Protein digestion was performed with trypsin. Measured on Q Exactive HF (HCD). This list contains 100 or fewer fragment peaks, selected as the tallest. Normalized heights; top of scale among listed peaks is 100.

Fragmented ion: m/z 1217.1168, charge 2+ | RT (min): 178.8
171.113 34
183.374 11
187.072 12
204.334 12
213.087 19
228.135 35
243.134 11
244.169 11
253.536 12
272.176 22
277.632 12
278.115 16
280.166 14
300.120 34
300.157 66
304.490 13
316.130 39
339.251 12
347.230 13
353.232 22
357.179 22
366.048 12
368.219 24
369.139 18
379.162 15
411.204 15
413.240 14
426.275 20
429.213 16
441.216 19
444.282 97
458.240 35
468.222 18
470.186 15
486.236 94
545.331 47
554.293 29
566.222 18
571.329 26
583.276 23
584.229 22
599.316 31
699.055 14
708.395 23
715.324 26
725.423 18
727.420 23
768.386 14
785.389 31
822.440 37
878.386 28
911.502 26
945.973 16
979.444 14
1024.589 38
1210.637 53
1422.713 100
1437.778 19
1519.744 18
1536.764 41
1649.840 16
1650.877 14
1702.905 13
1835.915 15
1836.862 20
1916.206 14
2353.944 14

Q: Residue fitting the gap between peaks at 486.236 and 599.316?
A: Taking the difference yields 113.080, in agreement with leucine or isoleucine (L/I), residue mass 113.084.

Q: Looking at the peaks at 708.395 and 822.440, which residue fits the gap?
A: Spacing 114.045 -> asparagine (N), residue mass 114.043.

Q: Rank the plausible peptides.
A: GLEWIGEINPNSSTINYTPSLK
Certainty: high
Not ruled out: none

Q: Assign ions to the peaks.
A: 171.113 b2, 300.157 b3, 347.230 y3, 357.179 internal EIN, 379.162 internal NYT, 411.204 internal LEW-H2O, 413.240 internal IGEI, 426.275 y4-H2O, 429.213 internal LEW, 444.282 y4, 458.240 a4, 468.222 b4-H2O, 486.236 b4, 545.331 y5, 571.329 a5, 599.316 b5, 708.395 y6, 768.386 y14^2, 785.389 b7, 822.440 y7, 1210.637 y11

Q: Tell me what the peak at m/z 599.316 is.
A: m/z 599.316 corresponds to b5, i.e. the first 5 residues (GLEWI), charge 1+.

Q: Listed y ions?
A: y3, y4, y5, y6, y7, y11 and y14.